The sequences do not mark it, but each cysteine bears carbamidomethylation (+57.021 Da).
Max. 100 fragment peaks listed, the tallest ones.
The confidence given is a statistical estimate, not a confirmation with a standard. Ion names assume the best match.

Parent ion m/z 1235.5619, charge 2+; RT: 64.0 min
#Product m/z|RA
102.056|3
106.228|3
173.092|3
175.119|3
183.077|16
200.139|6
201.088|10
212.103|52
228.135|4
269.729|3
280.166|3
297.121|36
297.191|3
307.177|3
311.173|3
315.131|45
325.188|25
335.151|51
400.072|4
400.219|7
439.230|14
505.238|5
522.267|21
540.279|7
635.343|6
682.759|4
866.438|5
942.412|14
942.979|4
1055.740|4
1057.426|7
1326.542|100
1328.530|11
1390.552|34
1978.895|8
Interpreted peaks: 175.119 y1; 335.151 y2; 1390.552 y11; 201.088 b2; 315.131 b3; 866.438 b8; 942.412 y7-CH4SO; 1326.542 y11-CH4SO; 1978.895 y17-CH4SO; 183.077 b2-H2O; 297.121 b3-H2O; 102.056 a1; 173.092 a2; 325.188 NIP internal; 439.230 NIPN internal; 540.279 PNINT internal
Interpretation: EANIPNINTIPGDDVFYM[+15.9949]DCR
Posterior probability: 0.90
Other candidates: n/a
Modified residues: oxidation on M18 | Calculated mass: 2469.0941 Da | Intensity explained: 71% | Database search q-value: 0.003 | Protein match: ArgE/DapE family peptidase (HMPREF9195_02074, A0AA87TE75) | Order not shown by the fragments: E1-A2, I4-N8, T9-I10, P11-D19

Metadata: Cell pellets lysed in SDS/DTT with heating and sonication, FASP digestion with trypsin, desalted; nanoLC on a 50 cm C18 column with a 90 min gradient; Q Exactive data-dependent top-10 HCD. Recorded for this sample: material: cell pellet. Proteins were subjected to digestion with trypsin. The experiment used Q Exactive as its mass spectrometer.